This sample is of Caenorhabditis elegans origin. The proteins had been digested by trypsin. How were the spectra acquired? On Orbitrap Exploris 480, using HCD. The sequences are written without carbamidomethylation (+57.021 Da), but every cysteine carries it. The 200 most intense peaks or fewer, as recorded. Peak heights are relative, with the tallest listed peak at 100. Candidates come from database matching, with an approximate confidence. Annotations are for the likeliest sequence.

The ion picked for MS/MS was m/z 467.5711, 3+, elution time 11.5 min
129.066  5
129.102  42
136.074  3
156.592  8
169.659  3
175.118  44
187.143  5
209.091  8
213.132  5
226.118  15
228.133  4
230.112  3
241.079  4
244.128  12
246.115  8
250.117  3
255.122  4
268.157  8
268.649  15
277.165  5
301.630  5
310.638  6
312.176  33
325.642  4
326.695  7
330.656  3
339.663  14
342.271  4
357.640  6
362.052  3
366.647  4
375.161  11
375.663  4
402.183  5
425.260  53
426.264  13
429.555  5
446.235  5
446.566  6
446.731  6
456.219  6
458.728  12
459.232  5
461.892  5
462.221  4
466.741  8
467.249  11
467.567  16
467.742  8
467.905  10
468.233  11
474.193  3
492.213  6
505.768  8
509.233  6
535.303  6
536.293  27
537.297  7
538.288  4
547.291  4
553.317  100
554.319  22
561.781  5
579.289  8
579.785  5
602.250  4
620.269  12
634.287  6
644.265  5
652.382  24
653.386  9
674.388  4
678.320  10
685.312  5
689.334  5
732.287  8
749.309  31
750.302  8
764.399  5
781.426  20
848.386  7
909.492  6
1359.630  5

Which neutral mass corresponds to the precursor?
1399.691 Da; that is (m/z − 1.00728) times 3.

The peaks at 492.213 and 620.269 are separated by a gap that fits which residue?
Here the gap is 128.056, a match for glutamine (Q) with its residue mass of 128.059.

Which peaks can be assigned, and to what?
175.118 (y1), 312.176 (y2), 156.592 (y2 2+), 425.260 (y3), 213.132 (y3 2+), 553.317 (y4), 277.165 (y4 2+), 652.382 (y5), 326.695 (y5 2+), 781.426 (y6), 909.492 (y7), 505.768 (y8 2+), 579.289 (y9 2+), 244.128 (b2), 492.213 (b4), 620.269 (b5), 310.638 (b5 2+), 749.309 (b6), 375.161 (b6 2+), 848.386 (b7), 536.293 (y4-NH3), 268.649 (y4-NH3 2+), 764.399 (y6-NH3), 446.235 (y7-H2O 2+), 446.731 (y7-NH3 2+), 547.291 (y9-CH4SO 2+), 226.118 (b2-H2O), 474.193 (b4-H2O), 602.250 (b5-H2O), 301.630 (b5-H2O 2+), 685.312 (b6-CH4SO), 732.287 (b6-NH3), 366.647 (b6-NH3 2+), 461.892 (p-NH3 3+), 467.567 (p 3+), 228.133 (int. VQ), 230.112 (int. TQ), 375.663 (b6 2+ 13C), 426.264 (y3 13C), 467.905 (p 3+ 13C), 537.297 (y4-NH3 13C), 554.319 (y4 13C), 579.785 (y9 2+ 13C), 653.386 (y5 13C)

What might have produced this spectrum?
DKM[Oxidation]TQEVQIHR
Confidence: very strong

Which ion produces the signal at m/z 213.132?
The signal at m/z 213.132 is annotated y3 2+: the last 3 residues (IHR), charge 2+.

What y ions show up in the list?
y1, y2, y3, y4, y5, y6, y7, y8 and y9.